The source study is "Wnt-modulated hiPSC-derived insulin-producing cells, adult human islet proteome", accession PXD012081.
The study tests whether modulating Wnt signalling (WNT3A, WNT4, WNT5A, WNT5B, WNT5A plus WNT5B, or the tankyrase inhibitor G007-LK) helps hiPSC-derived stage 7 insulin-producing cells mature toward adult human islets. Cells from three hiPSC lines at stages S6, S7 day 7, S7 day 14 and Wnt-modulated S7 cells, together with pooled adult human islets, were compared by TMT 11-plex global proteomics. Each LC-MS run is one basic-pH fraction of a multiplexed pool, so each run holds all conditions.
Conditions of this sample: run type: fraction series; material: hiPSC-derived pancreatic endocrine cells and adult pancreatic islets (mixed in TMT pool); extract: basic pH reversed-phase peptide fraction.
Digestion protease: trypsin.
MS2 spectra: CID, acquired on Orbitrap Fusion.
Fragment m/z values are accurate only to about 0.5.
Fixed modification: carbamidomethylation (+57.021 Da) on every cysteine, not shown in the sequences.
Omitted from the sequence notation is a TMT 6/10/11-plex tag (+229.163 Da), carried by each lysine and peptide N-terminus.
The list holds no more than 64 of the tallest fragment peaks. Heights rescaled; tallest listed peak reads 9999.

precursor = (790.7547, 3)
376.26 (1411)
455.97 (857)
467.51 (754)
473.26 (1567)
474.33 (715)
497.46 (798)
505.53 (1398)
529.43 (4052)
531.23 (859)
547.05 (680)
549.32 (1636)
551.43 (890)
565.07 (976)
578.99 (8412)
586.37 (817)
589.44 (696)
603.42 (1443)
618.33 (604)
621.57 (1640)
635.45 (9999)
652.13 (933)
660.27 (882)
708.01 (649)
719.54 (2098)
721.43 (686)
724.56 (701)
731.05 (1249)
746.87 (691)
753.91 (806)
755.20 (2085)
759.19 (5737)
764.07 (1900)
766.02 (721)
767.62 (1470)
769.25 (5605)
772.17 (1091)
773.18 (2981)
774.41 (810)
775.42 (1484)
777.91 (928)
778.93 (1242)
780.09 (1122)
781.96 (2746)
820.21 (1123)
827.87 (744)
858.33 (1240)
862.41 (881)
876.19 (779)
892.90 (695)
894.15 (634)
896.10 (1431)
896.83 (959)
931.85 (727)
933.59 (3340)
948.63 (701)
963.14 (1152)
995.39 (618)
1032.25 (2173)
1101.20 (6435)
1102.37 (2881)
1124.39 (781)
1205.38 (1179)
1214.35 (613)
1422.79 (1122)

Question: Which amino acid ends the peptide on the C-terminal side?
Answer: The residue is lysine (K).

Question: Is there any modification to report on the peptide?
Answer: Yes - oxidation on M7.

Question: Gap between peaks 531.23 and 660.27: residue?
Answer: gap=129.04; residue=glutamate (E); residue mass=129.04

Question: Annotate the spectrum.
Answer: {"376.26": "y1", "505.53": "y2", "721.43": "y4", "467.51": "y6^2", "551.43": "y8^2", "731.05": "y11^2", "531.23": "b3", "660.27": "b4", "455.97": "b6^2", "529.43": "b7^2", "578.99": "b8^2", "635.45": "b9^2", "719.54": "b11^2", "876.19": "b14^2", "759.19": "b12-H2O^2", "933.59": "y6 or b15^2"}

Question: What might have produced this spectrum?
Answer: GLMELHM[Oxidation]VLPAPDTDEK
Reliability: high, 99%